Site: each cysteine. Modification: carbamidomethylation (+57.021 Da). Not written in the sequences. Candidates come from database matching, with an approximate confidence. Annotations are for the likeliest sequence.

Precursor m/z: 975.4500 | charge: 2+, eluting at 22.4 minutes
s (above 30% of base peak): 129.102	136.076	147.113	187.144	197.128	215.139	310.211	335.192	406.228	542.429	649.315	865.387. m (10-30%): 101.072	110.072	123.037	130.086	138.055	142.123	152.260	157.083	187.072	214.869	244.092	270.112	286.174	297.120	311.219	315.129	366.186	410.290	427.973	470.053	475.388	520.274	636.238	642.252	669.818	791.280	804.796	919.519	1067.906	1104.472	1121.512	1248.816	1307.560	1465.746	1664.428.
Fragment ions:
| m/z | ion |
|---|---|
| 147.113 | y1 |
| 335.192 | y3 |
| 406.228 | y4 |
| 520.274 | y5 |
| 649.315 | y6 |
| 865.387 | y8 |
| 1121.512 | y10 |
| 1307.560 | y12 |
| 215.139 | b2 |
| 129.102 | y1-H2O |
| 130.086 | y1-NH3 |
| 1104.472 | y10-NH3 |
| 197.128 | b2-H2O |
| 310.211 | b3-H2O |
| 187.144 | a2 |
| 187.072 | int. AD |
| 244.092 | int. EN |
| 286.174 | int. TIA |
| 297.120 | int. GEQ-H2O |
| 315.129 | int. GEQ |
| 101.072 | imm(Q) |
Rank 1: ITIADQ(deam)GEQQSEENASTK, probability 95%
Mods: deamidation on Q6
Elemental formula: C78H128N22O36
Monoisotopic mass: 1948.8862 Da
Intensity explained: 66%
Bonds covered: 9 of 17
Protein: DNA-directed RNA polymerase II subunit GRINL1A (POLR2M, P0CAP2)
Residues: 199-216
Organism: Homo sapiens
Precursor neutral mass: 1948.885 Da

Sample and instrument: The material is from Homo sapiens. Cytoplasmic protein fraction of PBMCs, tryptic digest, shotgun LC-MS/MS on a Q Exactive. The sample: material: peripheral blood mononuclear cells; treatment: inflammatory stimulation plus dexamethasone; extract: cytoplasmic proteins. Digestion was done with trypsin. Fragmentation: HCD.